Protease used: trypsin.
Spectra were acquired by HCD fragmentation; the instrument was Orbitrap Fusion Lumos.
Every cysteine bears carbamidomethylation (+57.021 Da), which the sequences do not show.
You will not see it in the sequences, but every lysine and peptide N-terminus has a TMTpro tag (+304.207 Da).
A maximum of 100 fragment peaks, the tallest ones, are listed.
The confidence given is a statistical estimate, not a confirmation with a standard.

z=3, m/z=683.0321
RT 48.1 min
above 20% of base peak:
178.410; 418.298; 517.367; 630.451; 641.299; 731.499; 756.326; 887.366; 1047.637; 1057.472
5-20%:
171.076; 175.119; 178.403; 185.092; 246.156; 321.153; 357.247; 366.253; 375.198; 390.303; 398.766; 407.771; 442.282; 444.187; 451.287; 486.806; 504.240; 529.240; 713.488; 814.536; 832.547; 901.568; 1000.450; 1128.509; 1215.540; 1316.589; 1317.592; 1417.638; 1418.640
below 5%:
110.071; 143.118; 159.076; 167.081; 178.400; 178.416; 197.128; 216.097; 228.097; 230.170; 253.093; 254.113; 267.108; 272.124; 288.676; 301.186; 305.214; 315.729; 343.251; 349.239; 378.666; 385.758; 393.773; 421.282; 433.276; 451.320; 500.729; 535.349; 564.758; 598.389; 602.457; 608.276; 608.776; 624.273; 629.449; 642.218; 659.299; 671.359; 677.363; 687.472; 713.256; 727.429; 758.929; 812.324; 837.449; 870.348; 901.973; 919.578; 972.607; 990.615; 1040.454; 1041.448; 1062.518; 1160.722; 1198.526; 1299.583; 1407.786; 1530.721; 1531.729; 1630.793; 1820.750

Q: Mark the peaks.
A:
* 175.119 = y1
* 246.156 = y2
* 375.198 = y3
* 504.240 = y4
* 641.299 = y5
* 321.153 = y5^2
* 756.326 = y6
* 378.666 = y6^2
* 887.366 = y7
* 444.187 = y7^2
* 1000.450 = y8
* 500.729 = y8^2
* 1057.472 = y9
* 529.240 = y9^2
* 1128.509 = y10
* 564.758 = y10^2
* 1215.540 = y11
* 608.276 = y11^2
* 1316.589 = y12
* 1417.638 = y13
* 1530.721 = y14
* 418.298 = b1
* 517.367 = b2
* 630.451 = b3
* 731.499 = b4
* 832.547 = b5
* 919.578 = b6
* 990.615 = b7
* 1047.637 = b8
* 1160.722 = b9
* 624.273 = y5-17
* 870.348 = y7-17
* 1040.454 = y9-17
* 713.488 = b4-18
* 814.536 = b5-18
* 901.568 = b6-18
* 972.607 = b7-18
* 390.303 = a1
* 602.457 = a3
* 159.076 = SA internal
* 216.097 = SAG internal
* 253.093 = DH internal
* 267.108 = HE internal
* 110.071 = H immonium
* 305.214 = whole tag
* 608.776 = y11^2 isotope
* 1317.592 = y12 isotope
* 1418.640 = y13 isotope
* 1531.729 = y14 isotope

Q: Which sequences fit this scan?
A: IVLTTSAGIMDHEEAR (prob. 99%)